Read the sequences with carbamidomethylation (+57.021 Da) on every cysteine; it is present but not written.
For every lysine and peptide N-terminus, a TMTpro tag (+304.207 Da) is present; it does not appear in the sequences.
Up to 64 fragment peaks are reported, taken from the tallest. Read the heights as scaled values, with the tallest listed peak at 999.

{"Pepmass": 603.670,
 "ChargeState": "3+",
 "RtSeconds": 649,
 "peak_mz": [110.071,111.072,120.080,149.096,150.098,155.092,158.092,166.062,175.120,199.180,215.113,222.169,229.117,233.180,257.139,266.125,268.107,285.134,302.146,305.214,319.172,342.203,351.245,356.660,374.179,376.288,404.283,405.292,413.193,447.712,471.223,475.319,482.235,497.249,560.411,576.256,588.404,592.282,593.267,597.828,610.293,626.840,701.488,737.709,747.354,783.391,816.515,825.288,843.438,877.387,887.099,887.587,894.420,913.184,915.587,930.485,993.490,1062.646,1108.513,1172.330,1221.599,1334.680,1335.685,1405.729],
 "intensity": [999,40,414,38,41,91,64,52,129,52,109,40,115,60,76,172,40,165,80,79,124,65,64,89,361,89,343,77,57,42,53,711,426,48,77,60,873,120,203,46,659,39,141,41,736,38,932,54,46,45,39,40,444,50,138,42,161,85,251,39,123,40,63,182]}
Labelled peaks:
175.120 y1
319.172 y3
482.235 y4
610.293 y5
747.354 y6
374.179 y6++
894.420 y7
447.712 y7++
993.490 y8
497.249 y8++
1108.513 y9
1221.599 y10
1334.680 y11
1405.729 y12
404.283 b1
475.319 b2
588.404 b3
701.488 b4
816.515 b5
915.587 b6
1062.646 b7
158.092 y1-NH3
215.113 y2-NH3
302.146 y3-NH3
592.282 y5-H2O
593.267 y5-NH3
877.387 y7-NH3
376.288 a1
560.411 a3
887.587 a6
229.117 int(ID)
257.139 int(FH-CO)
266.125 int(HQ)
285.134 int(FH)
342.203 int(LID)
413.193 int(FHQ)
576.256 int(FHQY)
110.071 Imm-H
120.080 Imm-F
305.214 whole tag
1335.685 y11 13C
Likeliest peptide: VALIDVFHQYSGR (prob. 0.99)
Modified residues: only the fixed ones; Elemental formula: C77[13C]7H130N20[15N]2O22; Matched intensity: 90%; Cleavages seen: 11 of 12; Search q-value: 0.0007; Precursor neutral mass: 1807.988 Da; Order not shown by the fragments: S11-G12

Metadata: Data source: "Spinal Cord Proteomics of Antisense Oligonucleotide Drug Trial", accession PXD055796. The sample derives from Homo sapiens. Recorded for this sample: run type: fraction series; material: spinal cord tissue; extract: high-pH reversed-phase peptide fraction; fraction: 28. Cleaved with trypsin. Peptides were fragmented with HCD and the spectra were recorded on Orbitrap Astral.